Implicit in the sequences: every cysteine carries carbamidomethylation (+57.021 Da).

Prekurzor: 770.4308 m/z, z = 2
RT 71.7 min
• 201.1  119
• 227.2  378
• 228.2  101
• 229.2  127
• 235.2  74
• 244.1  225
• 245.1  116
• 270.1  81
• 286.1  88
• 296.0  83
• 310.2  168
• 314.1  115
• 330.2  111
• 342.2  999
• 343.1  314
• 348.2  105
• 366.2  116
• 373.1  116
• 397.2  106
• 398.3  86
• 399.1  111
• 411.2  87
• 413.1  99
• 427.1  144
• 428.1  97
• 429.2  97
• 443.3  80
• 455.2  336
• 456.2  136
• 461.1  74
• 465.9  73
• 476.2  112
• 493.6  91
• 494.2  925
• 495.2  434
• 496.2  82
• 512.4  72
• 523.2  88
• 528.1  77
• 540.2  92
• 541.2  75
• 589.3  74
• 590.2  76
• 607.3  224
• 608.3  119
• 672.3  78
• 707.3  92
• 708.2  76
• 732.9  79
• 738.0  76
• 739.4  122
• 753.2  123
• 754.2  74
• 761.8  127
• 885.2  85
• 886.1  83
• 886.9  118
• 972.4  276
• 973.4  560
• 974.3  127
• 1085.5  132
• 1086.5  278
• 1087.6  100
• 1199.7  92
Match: LIDLLSFMLPSYK
Confidence: near certain, 99%
Formula: C74H118N14O19S
Monoisotopic mass: 1538.8418 Da
Precursor error: +3.4 ppm
Intensity explained: 42%
Bonds covered: 9 of 12
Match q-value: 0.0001
From protein: Nucleotide-binding protein YvcJ (yvcJ, O06973)
Organism: Bacillus subtilis
Neutral mass: 1538.847 Da
Ions assigned: b3+ 342.2 | y4+ 494.2 | b2+ 227.2 | b4+ 455.2 | y8+ 972.4 | y5+ 607.3 | y2+ 310.2 | b4+ isotope 456.2 | y9+ 1085.5 | y5+ isotope 608.3 | a3+ 314.1 | y4-H2O+ 476.2 | y3+ 397.2 | y7++ 443.3 | y5-NH3+ 590.2 | y5-H2O+ 589.3

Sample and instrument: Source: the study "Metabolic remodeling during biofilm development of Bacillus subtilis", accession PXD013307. Sample species: Bacillus subtilis subsp. subtilis NCIB 3610 = ATCC 6051 = DSM 10. enzyme=trypsin. Which fragmentation method? HCD. The fragment scans are low resolution (about ±0.5 m/z).